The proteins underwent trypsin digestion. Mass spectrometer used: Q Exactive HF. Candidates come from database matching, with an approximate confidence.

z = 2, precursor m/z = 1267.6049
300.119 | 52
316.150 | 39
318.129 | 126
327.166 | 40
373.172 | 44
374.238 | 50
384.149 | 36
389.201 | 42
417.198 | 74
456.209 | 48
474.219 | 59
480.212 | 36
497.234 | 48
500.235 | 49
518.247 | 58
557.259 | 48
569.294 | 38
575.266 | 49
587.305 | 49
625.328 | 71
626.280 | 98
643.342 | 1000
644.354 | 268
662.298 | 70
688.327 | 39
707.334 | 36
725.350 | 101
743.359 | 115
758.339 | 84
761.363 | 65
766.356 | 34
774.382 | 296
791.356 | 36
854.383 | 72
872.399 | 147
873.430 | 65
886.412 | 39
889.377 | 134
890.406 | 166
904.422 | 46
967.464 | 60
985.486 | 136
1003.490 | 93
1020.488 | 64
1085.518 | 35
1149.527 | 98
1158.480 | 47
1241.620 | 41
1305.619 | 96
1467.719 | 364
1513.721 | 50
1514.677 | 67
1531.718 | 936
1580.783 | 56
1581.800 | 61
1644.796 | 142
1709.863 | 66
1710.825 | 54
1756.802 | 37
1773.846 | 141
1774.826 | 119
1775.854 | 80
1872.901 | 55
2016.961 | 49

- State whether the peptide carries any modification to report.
  Yes; oxidation on M16.

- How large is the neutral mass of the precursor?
  M = (m/z − 1.00728) × 2 = 2533.195 Da.

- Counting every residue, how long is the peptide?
  Residues: 24.

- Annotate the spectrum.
  374.238 [y3 +NLK]; 643.342 [y6 +PGD]; 774.382 [y7 +M]; 1020.488 [y9 +M[Oxidation]V]; 1149.527 [y10 +E]; 1305.619 [y12 +GV]; 1531.718 [y14 +PE]; 766.356 [y14 2+]; 1644.796 [y15 +L]; 1773.846 [y16 +E]; 1872.901 [y17 +V]; 2016.961 [y19 +GS]; 318.129 [b3 +TTD]; 417.198 [b4 +V]; 518.247 [b5 +T]; 575.266 [b6 +G]; 662.298 [b7 +S]; 761.363 [b8 +V]; 890.406 [b9 +E]; 1003.490 [b10 +L]; 625.328 [y6-H2O]; 1241.620 [y12-CH4SO]; 1467.719 [y14-CH4SO]; 1513.721 [y14-H2O]; 1514.677 [y14-NH3]; 1756.802 [y16-NH3]; 300.119 [b3-H2O]; 500.235 [b5-H2O]; 557.259 [b6-H2O]; 743.359 [b8-H2O]; 872.399 [b9-H2O]; 985.486 [b10-H2O]; 389.201 [a4]; 316.150 [internal TDV]; 373.172 [internal DVTG]; 384.149 [internal PGDN]; 497.234 [internal PGDNL]

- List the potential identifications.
  TTDVTGSVELPEGVEM[Oxidation]VMPGDNLK (prob. 0.99)

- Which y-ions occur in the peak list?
  y3, y6, y7, y9, y10, y12, y14, y15, y16, y17 and y19.

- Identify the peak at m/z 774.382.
  The peak at m/z 774.382 is assigned to y7, which represents the last 7 residues (MPGDNLK), charge 1+.

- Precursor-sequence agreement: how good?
  Error +1.0 ppm vs. calculated m/z 1267.6037.